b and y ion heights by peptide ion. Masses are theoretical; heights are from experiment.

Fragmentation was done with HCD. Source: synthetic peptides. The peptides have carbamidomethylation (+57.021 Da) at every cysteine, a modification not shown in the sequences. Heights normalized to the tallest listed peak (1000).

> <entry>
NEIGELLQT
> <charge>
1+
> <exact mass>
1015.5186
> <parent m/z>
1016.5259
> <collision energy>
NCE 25
m/z	Relative intensity	label
244.09	230	b2
248.12	170	y2
357.18	370	b3
361.21	80	y3
414.20	120	b4
474.29	100	y4
543.24	630	b5
656.33	1000	b6
660.36	120	y6
769.41	700	b7
773.44	190	y7
897.47	390	b8
902.48	20	y8
//

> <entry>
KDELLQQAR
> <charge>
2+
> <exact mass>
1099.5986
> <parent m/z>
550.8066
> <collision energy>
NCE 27
m/z	Relative intensity	label
175.12	90	y1
244.13	190	b2
246.16	70	y2
373.17	80	b3
374.21	130	y3
486.26	100	b4
502.27	360	y4
599.34	120	b5
615.36	440	y5
727.40	40	b6
728.44	310	y6
855.46	30	b7
857.48	450	y7
926.49	50	b8
972.51	1000	y8
//

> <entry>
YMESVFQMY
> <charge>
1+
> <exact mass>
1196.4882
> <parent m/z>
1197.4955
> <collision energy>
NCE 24
m/z	Relative intensity	label
182.08	50	y1
295.11	50	b2
313.12	130	y2
424.15	220	b3
441.18	220	y3
511.19	120	b4
588.25	660	y4
610.25	520	b5
687.32	100	y5
757.32	450	b6
774.35	240	y6
885.38	980	b7
903.39	140	y7
1016.42	1000	b8
1034.43	10	y8
//

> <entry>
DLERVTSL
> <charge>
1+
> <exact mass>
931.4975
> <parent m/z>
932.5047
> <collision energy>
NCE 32
m/z	Relative intensity	label
229.12	90	b2
358.16	90	b3
514.26	290	b4
575.35	280	y5
613.33	80	b5
704.39	120	y6
714.38	60	b6
801.41	110	b7
817.48	1000	y7
//

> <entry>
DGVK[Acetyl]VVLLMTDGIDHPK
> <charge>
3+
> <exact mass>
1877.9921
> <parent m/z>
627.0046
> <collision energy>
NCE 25
m/z	Relative intensity	label
147.11	50	y1
173.06	50	b2
244.17	220	y2
272.12	200	b3
333.68	70	y6^2+
441.72	180	y8^2+
442.23	270	b4
507.24	80	y9^2+
541.30	160	b5
563.78	220	y10^2+
609.34	70	y5
620.32	280	y11^2+
640.37	170	b6
666.36	320	y6
669.86	570	y12^2+
719.39	920	y13^2+
753.45	380	b7
781.38	370	y7
804.44	1000	y14^2+
853.98	70	y15^2+
866.53	270	b8
882.43	550	y8
1013.47	340	y9
1126.56	160	y10
1239.64	60	y11
//

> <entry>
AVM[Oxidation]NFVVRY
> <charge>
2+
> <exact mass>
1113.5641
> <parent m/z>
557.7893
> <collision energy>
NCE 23
m/z	Relative intensity	label
171.11	240	b2
182.08	70	y1
318.15	250	b3
338.18	390	y2
432.19	60	b4
437.25	310	y3
467.25	370	b8^2+
472.74	1000	y7^2+
522.27	150	y8^2+
536.32	500	y4
579.26	200	b5
678.33	110	b6
683.39	190	y5
777.40	100	b7
797.43	530	y6
933.50	40	b8
944.47	560	y7
//

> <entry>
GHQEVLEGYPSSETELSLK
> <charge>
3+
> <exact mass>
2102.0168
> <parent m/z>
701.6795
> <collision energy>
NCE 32
m/z	Relative intensity	label
147.11	70	y1
195.09	110	b2
260.20	40	y2
323.15	120	b3
332.67	20	b6^2+
347.23	150	y3
397.20	40	b7^2+
425.71	50	b8^2+
452.19	200	b4
460.31	120	y4
545.78	880	y10^2+
551.26	370	b5
589.36	70	y5
664.34	260	b6
690.40	180	y6
720.35	40	y13^2+
793.38	190	b7
819.45	100	y7
850.41	690	b8
906.48	360	y8
993.51	500	y9
1013.47	300	b9
1090.56	1000	y10
1310.65	30	y12
//

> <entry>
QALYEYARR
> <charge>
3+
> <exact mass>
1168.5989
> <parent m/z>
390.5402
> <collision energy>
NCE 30
m/z	Relative intensity	label
175.12	160	y1
200.10	10	b2
283.16	240	y4^2+
347.69	300	y5^2+
402.26	10	y3
429.22	1000	y6^2+
485.76	570	y7^2+
498.25	50	b8^2+
521.28	230	y8^2+
565.32	30	y4
694.36	30	y5
857.43	10	y6
//

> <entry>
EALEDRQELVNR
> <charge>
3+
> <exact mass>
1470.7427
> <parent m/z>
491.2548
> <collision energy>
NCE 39
m/z	Relative intensity	label
175.12	460	y1
201.09	140	b2
289.16	230	y2
388.23	440	y3
457.76	600	y7^2+
501.31	430	y4
515.28	790	y8^2+
579.80	1000	y9^2+
630.36	210	y5
636.34	470	y10^2+
671.86	160	y11^2+
758.42	210	y6
//